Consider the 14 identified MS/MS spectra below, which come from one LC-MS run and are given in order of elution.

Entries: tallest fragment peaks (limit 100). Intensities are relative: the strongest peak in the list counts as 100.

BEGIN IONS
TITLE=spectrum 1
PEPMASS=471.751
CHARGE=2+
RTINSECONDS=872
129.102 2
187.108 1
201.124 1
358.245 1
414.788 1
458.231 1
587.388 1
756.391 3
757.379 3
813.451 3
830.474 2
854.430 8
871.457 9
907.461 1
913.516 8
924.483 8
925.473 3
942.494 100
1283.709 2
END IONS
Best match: APGMRSRPA, probability 90%
Assigned peaks: 187.108 = y2; 756.391 = b7; 757.379 = y7-NH3; 854.430 = y8-NH3; 871.457 = y8; 942.494 = precursor

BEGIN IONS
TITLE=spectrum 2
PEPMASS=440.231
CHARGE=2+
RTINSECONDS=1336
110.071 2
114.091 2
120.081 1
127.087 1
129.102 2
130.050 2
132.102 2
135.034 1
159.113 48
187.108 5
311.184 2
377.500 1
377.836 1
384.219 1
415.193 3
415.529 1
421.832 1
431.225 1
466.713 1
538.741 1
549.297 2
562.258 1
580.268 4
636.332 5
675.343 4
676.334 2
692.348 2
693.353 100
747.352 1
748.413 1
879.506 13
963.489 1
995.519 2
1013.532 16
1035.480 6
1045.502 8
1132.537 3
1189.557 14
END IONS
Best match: SVGSSRSSL, probability 99%
Assigned peaks: 114.091 = y1-H2O; 132.102 = y1; 159.113 = a2; 187.108 = b2; 431.225 = precursor-H2O^2; 549.297 = y5; 636.332 = y6; 675.343 = y7-H2O; 693.353 = y7

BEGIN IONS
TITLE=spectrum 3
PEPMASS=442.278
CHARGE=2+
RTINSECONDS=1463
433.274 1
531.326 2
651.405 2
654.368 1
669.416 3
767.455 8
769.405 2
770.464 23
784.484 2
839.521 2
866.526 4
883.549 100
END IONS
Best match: VPRAARTL, probability 90%
Assigned peaks: 433.274 = precursor-H2O^2; 531.326 = y5; 651.405 = b6; 669.416 = y6-H2O; 767.455 = y7-NH3; 784.484 = y7; 883.549 = precursor

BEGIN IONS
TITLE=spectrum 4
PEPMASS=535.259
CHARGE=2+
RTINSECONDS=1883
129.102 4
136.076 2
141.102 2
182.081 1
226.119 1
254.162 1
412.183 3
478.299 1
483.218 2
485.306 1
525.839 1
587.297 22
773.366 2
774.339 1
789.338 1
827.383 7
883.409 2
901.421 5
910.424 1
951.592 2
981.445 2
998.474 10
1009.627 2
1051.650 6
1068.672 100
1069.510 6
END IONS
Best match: APQADPRPSM, probability 90%
Assigned peaks: 141.102 = a2; 412.183 = int. PQAD; 483.218 = b5; 587.297 = y5; 773.366 = y7; 883.409 = y8-H2O; 901.421 = y8; 981.445 = y9-NH3; 998.474 = y9; 1069.510 = precursor

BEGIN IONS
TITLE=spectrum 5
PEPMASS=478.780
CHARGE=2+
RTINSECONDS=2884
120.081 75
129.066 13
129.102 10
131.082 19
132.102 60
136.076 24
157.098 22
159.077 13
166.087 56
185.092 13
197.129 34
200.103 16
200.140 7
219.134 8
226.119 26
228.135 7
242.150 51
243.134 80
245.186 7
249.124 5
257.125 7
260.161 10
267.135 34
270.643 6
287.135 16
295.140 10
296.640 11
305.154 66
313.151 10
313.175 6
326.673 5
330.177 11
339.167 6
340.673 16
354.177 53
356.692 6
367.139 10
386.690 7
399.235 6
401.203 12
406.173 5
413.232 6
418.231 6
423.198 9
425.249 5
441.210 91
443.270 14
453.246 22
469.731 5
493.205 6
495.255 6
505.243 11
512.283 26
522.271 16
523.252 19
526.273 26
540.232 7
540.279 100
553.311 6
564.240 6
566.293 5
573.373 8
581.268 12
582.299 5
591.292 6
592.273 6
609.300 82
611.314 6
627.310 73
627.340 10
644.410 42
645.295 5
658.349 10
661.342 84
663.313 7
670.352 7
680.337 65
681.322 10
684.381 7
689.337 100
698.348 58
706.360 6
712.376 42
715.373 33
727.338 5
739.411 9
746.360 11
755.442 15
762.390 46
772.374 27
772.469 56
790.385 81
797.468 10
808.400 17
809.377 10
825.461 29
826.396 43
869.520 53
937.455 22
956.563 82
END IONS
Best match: SPQARTALL, probability 99%
Assigned peaks: 132.102 = y1; 157.098 = a2; 185.092 = b2; 245.186 = y2; 295.140 = b3-H2O; 313.151 = b3; 356.692 = b7^2; 413.232 = b8^2; 573.373 = y5; 644.410 = y6; 684.381 = a7; 712.376 = b7; 755.442 = y7-NH3; 772.469 = y7; 797.468 = a8; 825.461 = b8; 869.520 = y8

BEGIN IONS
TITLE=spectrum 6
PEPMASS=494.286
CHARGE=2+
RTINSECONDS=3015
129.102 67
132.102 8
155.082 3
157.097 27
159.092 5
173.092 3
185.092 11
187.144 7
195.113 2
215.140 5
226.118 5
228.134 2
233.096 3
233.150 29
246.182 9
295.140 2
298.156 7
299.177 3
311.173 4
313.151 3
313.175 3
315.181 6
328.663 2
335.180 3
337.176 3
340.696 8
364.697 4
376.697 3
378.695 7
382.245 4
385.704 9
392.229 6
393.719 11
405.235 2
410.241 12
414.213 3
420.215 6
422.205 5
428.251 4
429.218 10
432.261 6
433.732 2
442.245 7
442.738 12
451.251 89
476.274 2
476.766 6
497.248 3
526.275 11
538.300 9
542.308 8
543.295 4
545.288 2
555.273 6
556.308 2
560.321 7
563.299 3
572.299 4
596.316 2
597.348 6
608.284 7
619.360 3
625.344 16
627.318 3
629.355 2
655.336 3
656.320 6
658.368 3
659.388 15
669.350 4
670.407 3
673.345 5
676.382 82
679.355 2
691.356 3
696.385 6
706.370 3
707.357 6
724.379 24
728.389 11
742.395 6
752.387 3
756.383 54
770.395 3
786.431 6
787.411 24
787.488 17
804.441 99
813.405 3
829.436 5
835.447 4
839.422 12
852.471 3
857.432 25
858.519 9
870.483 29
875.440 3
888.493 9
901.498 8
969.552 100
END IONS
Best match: EAKVQWKV, probability 90%
Assigned peaks: 159.092 = immonium W; 173.092 = a2; 246.182 = y2; 311.173 = b3-H2O; 410.241 = b4-H2O; 428.251 = b4; 432.261 = y3; 538.300 = b5-H2O; 542.308 = y4-H2O; 543.295 = y4-NH3; 556.308 = b5; 560.321 = y4; 659.388 = y5; 724.379 = b6-H2O; 742.395 = b6; 787.488 = y6; 852.471 = b7-H2O; 858.519 = y7; 870.483 = b7

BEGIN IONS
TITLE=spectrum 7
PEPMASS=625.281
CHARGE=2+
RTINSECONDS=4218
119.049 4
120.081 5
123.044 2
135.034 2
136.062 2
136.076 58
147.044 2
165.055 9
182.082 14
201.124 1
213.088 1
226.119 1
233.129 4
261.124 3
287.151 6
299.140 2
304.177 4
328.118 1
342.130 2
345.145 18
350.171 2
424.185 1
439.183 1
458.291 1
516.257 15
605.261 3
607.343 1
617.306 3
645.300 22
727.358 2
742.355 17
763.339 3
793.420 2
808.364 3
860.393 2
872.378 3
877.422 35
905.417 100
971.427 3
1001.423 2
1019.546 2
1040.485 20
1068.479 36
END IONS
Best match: FRPDEPYYY, probability 99%
Assigned peaks: 120.081 = immonium F; 136.076 = immonium Y; 182.082 = y1; 213.088 = int. PD; 233.129 = int. PY-CO; 261.124 = int. PY; 287.151 = b2-NH3; 304.177 = b2; 342.130 = int. PDE; 345.145 = y2; 424.185 = int. PYY; 439.183 = int. PDEP; 516.257 = b4; 605.261 = y4; 617.306 = a5; 645.300 = b5; 742.355 = b6; 877.422 = a7; 905.417 = b7; 1040.485 = a8; 1068.479 = b8

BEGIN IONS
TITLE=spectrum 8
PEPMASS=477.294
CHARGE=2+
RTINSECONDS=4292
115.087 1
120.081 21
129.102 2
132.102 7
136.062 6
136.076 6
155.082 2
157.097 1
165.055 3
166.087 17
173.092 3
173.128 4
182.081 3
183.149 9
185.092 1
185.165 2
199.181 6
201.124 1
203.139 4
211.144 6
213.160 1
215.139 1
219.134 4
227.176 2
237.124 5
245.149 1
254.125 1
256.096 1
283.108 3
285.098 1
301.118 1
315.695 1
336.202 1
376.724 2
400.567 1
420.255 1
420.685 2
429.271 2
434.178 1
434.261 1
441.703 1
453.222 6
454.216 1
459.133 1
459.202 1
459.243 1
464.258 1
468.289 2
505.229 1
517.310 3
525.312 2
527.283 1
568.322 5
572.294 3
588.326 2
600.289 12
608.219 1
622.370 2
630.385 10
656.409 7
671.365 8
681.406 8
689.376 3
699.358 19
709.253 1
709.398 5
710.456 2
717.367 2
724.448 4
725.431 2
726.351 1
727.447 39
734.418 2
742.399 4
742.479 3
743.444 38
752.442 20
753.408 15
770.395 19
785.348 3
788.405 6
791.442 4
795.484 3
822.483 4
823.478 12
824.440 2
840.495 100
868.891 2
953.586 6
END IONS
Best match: LPSARPLSL, probability 99%
Assigned peaks: 132.102 = y1; 183.149 = a2; 201.124 = y2-H2O; 211.144 = b2; 219.134 = y2; 429.271 = y4; 468.289 = precursor-H2O^2; 525.312 = b5; 622.370 = b6; 656.409 = y6; 725.431 = y7-H2O; 743.444 = y7; 822.483 = b8; 840.495 = y8

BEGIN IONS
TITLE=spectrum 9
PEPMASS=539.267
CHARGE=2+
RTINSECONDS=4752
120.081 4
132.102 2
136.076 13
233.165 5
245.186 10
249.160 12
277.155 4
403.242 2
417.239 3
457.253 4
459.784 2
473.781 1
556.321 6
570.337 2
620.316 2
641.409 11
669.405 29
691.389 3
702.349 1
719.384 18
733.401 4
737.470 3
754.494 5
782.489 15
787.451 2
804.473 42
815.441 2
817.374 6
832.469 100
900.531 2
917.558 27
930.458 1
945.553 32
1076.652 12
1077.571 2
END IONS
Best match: FLDGTFSKY, probability 90%
Assigned peaks: 120.081 = immonium F; 136.076 = immonium Y; 233.165 = a2; 702.349 = y6; 817.374 = y7; 930.458 = y8

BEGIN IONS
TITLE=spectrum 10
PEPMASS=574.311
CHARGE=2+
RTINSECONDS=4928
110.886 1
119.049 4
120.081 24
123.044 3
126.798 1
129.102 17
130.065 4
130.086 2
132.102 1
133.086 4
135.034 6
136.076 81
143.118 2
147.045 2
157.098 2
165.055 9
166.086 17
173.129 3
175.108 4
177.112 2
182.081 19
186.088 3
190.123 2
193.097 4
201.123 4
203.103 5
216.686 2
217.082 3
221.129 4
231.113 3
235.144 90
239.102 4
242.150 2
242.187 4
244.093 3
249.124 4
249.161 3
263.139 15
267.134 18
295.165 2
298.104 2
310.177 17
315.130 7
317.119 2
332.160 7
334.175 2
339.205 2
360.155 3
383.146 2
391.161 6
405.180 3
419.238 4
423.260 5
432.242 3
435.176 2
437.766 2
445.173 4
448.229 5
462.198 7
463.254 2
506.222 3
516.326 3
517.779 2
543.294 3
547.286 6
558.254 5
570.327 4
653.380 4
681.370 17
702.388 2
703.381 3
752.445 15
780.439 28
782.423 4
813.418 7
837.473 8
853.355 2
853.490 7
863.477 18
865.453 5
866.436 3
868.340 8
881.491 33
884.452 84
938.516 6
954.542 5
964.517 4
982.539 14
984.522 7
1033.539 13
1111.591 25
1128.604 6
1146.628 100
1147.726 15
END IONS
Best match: VYRVYVTTF, probability 99%
Assigned peaks: 120.081 = immonium F; 136.076 = immonium Y; 166.086 = y1; 235.144 = a2; 249.124 = y2-H2O; 263.139 = b2; 267.134 = y2; 419.238 = b3; 432.242 = b7-H2O^2; 463.254 = int. VYVT; 653.380 = a5; 681.370 = b5; 752.445 = a6; 780.439 = b6; 853.490 = a7; 863.477 = b7-H2O; 881.491 = b7; 954.542 = a8; 964.517 = b8-H2O; 982.539 = b8
Likely interfering peptide: YVANEFLKY, charge 2, m/z 573.80; its peaks: 182.081 = y1; 310.177 = y2; 334.175 = b3; 423.260 = y3; 570.327 = y4; 813.418 = y6; 884.452 = y7

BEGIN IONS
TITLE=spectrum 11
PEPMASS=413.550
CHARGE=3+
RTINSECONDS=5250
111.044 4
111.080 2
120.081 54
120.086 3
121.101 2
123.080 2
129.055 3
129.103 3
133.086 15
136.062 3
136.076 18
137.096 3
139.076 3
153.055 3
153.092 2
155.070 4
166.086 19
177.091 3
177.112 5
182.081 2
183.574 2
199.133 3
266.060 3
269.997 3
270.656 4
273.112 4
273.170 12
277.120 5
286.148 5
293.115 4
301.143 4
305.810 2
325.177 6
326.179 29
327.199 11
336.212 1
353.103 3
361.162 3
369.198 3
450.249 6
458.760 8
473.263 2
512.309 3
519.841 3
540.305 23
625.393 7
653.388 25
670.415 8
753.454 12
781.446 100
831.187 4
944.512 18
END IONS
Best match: FRVHLQYEF, probability 99%
Assigned peaks: 120.081 = immonium F; 136.076 = immonium Y; 166.086 = y1; 270.656 = b4^2; 277.120 = y2-H2O; 293.115 = int. YE; 327.199 = b5^2; 512.309 = a4; 540.305 = b4; 625.393 = a5; 653.388 = b5; 753.454 = a6; 781.446 = b6; 944.512 = b7

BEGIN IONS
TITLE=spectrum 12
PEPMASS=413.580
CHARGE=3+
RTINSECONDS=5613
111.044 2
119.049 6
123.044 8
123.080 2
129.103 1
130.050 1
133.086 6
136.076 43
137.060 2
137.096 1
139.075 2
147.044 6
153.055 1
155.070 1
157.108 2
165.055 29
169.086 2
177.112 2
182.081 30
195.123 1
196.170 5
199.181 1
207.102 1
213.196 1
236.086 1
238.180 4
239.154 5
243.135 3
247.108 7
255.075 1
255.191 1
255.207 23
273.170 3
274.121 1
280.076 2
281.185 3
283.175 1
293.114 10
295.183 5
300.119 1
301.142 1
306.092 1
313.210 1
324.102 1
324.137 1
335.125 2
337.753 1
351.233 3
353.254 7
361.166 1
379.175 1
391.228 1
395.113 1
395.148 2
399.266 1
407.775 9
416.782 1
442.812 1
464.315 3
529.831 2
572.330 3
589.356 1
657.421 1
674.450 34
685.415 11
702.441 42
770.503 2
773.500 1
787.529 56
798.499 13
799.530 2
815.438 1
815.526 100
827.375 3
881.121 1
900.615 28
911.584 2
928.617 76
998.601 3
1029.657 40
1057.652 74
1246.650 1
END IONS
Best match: RRIYLILEY, probability 99%
Assigned peaks: 136.076 = immonium Y; 157.108 = b2^2; 182.081 = y1; 243.135 = int. LE; 293.114 = y2-H2O; 295.183 = b4^2; 313.210 = b2; 399.266 = b6-H2O^2; 572.330 = b4-NH3; 589.356 = b4; 674.450 = a5; 685.415 = b5-NH3; 702.441 = b5; 787.529 = a6; 798.499 = b6-NH3; 815.526 = b6; 900.615 = a7; 911.584 = b7-NH3; 928.617 = b7; 1029.657 = a8; 1057.652 = b8

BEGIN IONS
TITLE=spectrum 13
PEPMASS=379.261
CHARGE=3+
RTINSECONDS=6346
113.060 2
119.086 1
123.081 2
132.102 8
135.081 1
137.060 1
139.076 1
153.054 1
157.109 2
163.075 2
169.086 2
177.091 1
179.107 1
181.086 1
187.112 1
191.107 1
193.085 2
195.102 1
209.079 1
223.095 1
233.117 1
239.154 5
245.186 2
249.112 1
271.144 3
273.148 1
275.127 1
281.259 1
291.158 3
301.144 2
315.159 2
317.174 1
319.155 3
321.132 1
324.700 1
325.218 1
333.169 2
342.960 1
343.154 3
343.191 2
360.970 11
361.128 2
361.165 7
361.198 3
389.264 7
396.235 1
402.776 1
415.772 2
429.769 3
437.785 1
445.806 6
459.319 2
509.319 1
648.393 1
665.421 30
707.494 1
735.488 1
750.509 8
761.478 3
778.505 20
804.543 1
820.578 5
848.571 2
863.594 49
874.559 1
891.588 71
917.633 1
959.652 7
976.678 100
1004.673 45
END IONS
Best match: RPAALRLLLL, probability 99%
Assigned peaks: 132.102 = y1; 245.186 = y2; 324.700 = b6-NH3^2; 396.235 = b4; 437.785 = b8-NH3^2; 509.319 = b5; 648.393 = b6-NH3; 665.421 = b6; 750.509 = a7; 761.478 = b7-NH3; 778.505 = b7; 863.594 = a8; 874.559 = b8-NH3; 891.588 = b8; 976.678 = a9; 1004.673 = b9

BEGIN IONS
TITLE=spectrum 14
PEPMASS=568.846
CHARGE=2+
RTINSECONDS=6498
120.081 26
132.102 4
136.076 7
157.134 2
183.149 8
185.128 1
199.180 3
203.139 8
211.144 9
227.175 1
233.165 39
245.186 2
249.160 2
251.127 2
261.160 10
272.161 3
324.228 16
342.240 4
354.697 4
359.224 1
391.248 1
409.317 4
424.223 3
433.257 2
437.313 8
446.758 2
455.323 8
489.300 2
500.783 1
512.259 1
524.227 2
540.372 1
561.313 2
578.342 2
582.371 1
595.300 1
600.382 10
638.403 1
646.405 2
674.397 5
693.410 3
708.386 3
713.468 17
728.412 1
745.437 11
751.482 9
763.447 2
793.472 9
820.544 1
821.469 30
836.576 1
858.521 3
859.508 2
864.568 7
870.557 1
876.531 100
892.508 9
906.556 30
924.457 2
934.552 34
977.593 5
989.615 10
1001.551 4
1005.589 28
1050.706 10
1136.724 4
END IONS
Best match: FLYIRQLAI, probability 99%
Assigned peaks: 120.081 = immonium F; 132.102 = y1; 136.076 = immonium Y; 185.128 = y2-H2O; 203.139 = y2; 233.165 = a2; 261.160 = b2; 424.223 = b3; 433.257 = int. YIR; 561.313 = int. YIRQ; 600.382 = y5; 693.410 = b5; 713.468 = y6; 793.472 = a6; 821.469 = b6; 859.508 = y7-NH3; 876.531 = y7; 906.556 = a7; 934.552 = b7; 977.593 = a8; 989.615 = y8; 1005.589 = b8

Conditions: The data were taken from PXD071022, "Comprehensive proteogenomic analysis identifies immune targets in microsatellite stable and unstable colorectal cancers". The sample analysed here came from Homo sapiens. Experimental condition: material: primary tumor tissue (colon); clinical group: colorectal adenocarcinoma; extract: HLA class I peptides (W6/32 immunoprecipitation). Digestion enzyme: none used. Instrument used: Orbitrap Ascend.